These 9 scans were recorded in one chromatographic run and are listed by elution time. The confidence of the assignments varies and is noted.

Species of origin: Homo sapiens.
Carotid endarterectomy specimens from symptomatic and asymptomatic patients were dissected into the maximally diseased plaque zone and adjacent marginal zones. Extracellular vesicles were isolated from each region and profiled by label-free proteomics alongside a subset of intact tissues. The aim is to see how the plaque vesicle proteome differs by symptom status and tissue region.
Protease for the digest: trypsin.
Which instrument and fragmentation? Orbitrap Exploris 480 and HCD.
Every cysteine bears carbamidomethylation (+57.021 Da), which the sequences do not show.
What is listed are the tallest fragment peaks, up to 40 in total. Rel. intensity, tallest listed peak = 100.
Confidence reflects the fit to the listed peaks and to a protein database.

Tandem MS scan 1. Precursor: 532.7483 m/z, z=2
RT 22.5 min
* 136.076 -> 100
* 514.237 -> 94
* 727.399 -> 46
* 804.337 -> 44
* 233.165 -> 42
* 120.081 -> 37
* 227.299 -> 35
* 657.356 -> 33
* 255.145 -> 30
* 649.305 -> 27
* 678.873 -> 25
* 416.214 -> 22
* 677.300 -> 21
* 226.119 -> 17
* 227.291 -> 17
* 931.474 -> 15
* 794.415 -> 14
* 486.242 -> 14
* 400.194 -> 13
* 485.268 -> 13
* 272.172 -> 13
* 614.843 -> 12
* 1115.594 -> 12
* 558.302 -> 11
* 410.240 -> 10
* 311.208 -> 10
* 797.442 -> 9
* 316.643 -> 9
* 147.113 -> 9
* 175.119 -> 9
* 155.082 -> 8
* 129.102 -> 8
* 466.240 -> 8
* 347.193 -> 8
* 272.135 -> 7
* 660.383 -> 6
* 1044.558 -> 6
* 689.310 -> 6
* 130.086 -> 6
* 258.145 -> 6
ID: FLDDASPGDK
Conf.: probable
Labelled peaks: 120.081 [immonium F], 129.102 [y1-H2O], 130.086 [y1-NH3], 147.113 [y1], 233.165 [a2], 416.214 [y4], 689.310 [y7], 804.337 [y8]

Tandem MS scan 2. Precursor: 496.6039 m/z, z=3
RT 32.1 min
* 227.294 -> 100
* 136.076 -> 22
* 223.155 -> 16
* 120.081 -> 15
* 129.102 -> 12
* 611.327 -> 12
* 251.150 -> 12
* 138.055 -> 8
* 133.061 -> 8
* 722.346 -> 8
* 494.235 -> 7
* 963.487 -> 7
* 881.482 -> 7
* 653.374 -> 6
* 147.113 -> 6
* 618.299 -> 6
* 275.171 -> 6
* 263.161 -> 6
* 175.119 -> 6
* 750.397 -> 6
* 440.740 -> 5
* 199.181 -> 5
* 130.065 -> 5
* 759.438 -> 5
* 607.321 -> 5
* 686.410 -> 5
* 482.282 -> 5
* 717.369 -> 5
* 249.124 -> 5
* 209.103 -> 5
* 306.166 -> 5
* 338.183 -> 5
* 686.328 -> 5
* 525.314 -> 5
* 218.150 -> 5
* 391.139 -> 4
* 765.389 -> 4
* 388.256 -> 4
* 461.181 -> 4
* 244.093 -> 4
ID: HIQN[+0.9840]IDIQHLAGK
Conf.: favoured
Could also be: HIQ[+0.9840]NIDIQHLAGK - outside chance
Localization is not certain.
Labelled peaks (top candidate): 129.102 [y1-H2O], 147.113 [y1], 223.155 [a2], 251.150 [b2], 263.161 [y5(2+)], 275.171 [y3], 388.256 [y4], 494.235 [b4], 525.314 [y5], 607.321 [b5], 653.374 [y6], 722.346 [b6], 881.482 [y8], 963.487 [b8]

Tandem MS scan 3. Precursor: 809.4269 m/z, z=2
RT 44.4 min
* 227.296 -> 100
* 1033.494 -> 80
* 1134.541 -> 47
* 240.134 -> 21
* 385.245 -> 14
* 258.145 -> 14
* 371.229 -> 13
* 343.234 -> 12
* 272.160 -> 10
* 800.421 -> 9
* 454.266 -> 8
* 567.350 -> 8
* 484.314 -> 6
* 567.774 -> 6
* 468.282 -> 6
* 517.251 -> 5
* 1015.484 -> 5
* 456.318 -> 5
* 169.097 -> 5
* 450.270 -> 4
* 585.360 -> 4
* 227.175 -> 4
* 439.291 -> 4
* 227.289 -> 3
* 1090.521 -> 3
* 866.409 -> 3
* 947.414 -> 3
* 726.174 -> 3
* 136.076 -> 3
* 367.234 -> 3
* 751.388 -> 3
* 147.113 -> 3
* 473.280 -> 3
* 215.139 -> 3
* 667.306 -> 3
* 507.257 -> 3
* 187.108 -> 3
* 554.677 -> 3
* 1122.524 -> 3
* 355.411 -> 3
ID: VSALLTPAEQTGTW[+15.9949]K
Conf.: favoured
Labelled peaks: 147.113 [y1], 169.097 [b2-H2O], 187.108 [b2], 215.139 [internal LT], 227.175 [internal LL], 240.134 [b3-H2O], 258.145 [b3], 272.160 [internal SAL], 343.234 [a4], 371.229 [b4], 385.245 [internal SALL], 456.318 [a5], 484.314 [b5], 507.257 [y4], 517.251 [y9(2+)], 567.350 [b6-H2O], 567.774 [y10(2+)], 585.360 [b6], 800.421 [precursor-H2O(2+)], 1015.484 [y9-H2O], 1033.494 [y9], 1134.541 [y10]

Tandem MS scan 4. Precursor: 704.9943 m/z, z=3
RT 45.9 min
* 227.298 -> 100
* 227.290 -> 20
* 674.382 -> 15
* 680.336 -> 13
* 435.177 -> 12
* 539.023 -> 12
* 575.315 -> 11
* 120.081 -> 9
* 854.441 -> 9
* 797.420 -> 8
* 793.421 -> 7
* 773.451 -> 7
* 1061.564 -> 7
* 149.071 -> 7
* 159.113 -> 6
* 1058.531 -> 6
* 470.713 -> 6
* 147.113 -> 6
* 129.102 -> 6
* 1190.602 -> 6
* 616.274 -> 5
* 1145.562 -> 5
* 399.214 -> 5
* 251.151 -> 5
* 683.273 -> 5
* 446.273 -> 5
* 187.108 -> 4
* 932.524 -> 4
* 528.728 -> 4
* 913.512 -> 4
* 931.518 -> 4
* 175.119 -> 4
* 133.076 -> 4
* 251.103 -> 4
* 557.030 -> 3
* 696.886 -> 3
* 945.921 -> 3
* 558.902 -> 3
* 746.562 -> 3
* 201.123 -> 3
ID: PDVSHGEM[+15.9949]VSGFGPIYNYK
Conf.: favoured
Could also be: P[+15.9949]DVSHGEMVSGFGPIYNYK - outside chance
Localization is not certain.
Labelled peaks (top candidate): 120.081 [immonium F], 129.102 [y1-H2O], 147.113 [y1], 399.214 [y6(2+)], 435.177 [b8(2+)], 797.420 [y6], 854.441 [y7], 1058.531 [y9], 1145.562 [y10]

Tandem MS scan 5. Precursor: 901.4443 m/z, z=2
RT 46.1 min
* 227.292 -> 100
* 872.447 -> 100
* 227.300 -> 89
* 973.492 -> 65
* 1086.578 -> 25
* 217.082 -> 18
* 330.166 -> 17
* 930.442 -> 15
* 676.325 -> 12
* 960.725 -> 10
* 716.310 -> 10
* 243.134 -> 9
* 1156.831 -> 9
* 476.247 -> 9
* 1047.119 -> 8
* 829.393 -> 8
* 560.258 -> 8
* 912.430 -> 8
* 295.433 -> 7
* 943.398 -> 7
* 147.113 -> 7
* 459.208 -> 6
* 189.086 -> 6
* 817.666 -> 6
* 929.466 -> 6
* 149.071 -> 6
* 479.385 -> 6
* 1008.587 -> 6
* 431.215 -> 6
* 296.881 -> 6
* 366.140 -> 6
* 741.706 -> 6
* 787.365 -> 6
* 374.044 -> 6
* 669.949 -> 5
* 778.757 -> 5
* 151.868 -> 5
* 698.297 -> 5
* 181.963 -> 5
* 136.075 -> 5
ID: SELEEQLTPVAEETRA
Conf.: secure
Labelled peaks: 189.086 [a2], 217.082 [b2], 243.134 [internal EL], 330.166 [b3], 431.215 [a4], 459.208 [b4], 476.247 [y4], 676.325 [y6], 698.297 [b6-H2O], 716.310 [b6], 829.393 [b7], 872.447 [y8], 912.430 [b8-H2O], 930.442 [b8], 973.492 [y9], 1086.578 [y10]

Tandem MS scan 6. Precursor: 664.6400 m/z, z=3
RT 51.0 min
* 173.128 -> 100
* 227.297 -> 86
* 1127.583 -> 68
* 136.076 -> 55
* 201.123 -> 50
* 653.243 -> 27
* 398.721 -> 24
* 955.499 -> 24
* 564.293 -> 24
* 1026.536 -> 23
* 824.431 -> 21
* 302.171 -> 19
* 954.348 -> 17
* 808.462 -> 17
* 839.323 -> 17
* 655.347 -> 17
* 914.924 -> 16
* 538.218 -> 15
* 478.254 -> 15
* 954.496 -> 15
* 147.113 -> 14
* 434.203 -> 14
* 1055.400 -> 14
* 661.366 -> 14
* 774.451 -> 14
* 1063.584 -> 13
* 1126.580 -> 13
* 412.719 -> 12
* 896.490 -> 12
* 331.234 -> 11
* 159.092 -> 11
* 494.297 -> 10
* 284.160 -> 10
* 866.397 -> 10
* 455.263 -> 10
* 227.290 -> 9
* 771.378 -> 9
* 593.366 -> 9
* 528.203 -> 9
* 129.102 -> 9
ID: no reliable match

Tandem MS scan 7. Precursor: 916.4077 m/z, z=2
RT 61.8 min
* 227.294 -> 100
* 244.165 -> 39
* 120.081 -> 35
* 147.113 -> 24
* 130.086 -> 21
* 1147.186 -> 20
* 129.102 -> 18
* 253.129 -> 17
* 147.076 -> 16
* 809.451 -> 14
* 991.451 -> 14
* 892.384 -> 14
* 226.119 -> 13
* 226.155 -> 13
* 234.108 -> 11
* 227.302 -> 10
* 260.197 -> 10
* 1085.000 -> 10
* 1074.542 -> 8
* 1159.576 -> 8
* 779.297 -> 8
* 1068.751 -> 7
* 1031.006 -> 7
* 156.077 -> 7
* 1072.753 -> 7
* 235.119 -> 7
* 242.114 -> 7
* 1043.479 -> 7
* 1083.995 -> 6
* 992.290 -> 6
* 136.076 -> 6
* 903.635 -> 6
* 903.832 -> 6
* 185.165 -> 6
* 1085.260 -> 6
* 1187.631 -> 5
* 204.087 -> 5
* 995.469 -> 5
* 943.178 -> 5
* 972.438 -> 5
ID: DFHSEYIVSASNFTSQ
Conf.: probable
Labelled peaks: 120.081 [immonium F], 136.076 [immonium Y], 147.076 [y1], 234.108 [y2], 779.297 [b6], 892.384 [b7], 991.451 [b8]

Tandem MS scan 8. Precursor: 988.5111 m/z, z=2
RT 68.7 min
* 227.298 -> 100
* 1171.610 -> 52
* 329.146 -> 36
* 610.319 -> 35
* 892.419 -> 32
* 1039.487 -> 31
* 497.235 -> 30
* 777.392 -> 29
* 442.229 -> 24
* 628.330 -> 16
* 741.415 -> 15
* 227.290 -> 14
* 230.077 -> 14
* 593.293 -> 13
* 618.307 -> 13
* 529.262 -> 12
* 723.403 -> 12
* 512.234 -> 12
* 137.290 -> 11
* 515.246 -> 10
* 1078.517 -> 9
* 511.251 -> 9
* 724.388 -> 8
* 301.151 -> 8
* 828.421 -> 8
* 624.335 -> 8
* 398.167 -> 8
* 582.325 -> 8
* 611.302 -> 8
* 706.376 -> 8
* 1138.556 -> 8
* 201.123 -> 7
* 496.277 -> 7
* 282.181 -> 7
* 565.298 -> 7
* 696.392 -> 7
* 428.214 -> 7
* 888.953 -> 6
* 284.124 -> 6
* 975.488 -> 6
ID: ISVNN[+0.9840]VLPVFDNLM[+15.9949]QQK
Conf.: uncertain
Could also be: ISVN[+0.9840]NVLPVFDNLM[+15.9949]QQK - uncertain
Localization is not certain.
Labelled peaks (top candidate): 201.123 [b2], 282.181 [b3-H2O], 301.151 [internal SVN], 329.146 [internal VNN[+0.9840]], 428.214 [internal VNN[+0.9840]V], 442.229 [internal NN[+0.9840]VL], 511.251 [b5-H2O], 512.234 [b5-NH3], 529.262 [b5], 610.319 [b6-H2O], 611.302 [b6-NH3], 618.307 [y10(2+)], 628.330 [b6], 723.403 [b7-H2O], 724.388 [y12(2+)], 741.415 [b7], 777.392 [y6], 828.421 [y7-CH4SO], 892.419 [y7], 975.488 [y8-CH4SO], 1039.487 [y8], 1138.556 [y9], 1171.610 [y10-CH4SO]

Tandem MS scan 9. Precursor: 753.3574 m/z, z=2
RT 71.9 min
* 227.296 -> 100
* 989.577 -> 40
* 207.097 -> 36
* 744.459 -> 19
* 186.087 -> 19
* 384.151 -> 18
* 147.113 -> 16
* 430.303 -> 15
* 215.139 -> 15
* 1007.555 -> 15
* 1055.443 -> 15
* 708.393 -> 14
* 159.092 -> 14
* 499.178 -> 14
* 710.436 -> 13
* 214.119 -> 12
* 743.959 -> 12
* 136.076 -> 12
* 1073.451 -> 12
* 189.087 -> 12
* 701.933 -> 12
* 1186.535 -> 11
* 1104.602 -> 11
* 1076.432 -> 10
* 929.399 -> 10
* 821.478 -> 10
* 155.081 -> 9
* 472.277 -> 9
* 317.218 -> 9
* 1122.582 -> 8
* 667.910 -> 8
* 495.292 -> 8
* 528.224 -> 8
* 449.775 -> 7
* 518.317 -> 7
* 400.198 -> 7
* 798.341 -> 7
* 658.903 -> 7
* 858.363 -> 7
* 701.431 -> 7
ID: VNWEEEAASGLLTS
Conf.: secure
Labelled peaks: 159.092 [immonium W], 189.087 [y2-H2O], 207.097 [y2], 214.119 [b2], 400.198 [b3], 472.277 [y5-H2O], 858.363 [b7], 929.399 [b8], 1055.443 [b10-H2O], 1073.451 [b10], 1186.535 [b11]